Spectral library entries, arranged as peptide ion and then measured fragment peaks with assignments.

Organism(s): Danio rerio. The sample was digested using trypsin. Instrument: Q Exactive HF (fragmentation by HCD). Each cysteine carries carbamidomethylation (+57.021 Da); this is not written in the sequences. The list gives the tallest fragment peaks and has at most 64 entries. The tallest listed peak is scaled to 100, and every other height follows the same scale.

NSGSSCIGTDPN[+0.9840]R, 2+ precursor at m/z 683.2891
110.072	15	?
129.103	10	?
133.044	5	immonium C(cam)
145.061	4	internal SG
147.113	5	?
157.061	13	?
174.087	25	a2
175.120	26	y1
184.072	4	b2-H2O
185.057	4	b2-NH3
198.086	4	?
201.125	4	?
202.083	49	b2
213.518	18	?
213.544	5	?
214.083	4	?
225.099	8	?
241.094	5	b3-H2O
242.078	5	b3-NH3
246.126	5	?
249.160	5	?
259.105	10	b3
301.116	12	?
301.432	5	?
338.184	5	?
346.135	7	b4
350.221	34	?
366.214	7	?
386.215	6	?
387.199	84	y3
397.146	5	?
398.134	5	?
415.160	7	b5-H2O
417.206	7	?
419.242	8	?
433.174	4	b5
437.250	16	?
441.921	4	?
453.204	8	?
467.153	5	?
471.221	33	?
502.227	11	y4
532.326	12	?
534.342	4	?
550.335	7	?
558.165	5	?
570.288	5	?
598.251	5	?
603.275	9	y5
642.290	5	y6-H2O
660.296	100	y6
660.421	6	?
665.362	7	?
674.294	5	?
731.417	7	?
736.302	6	?
773.379	39	y7
933.411	34	y8
1012.458	8	?
1020.443	31	y9
1107.477	22	y10
1164.498	33	y11
1165.524	15	?
1261.509	8	?
Certainty: 98%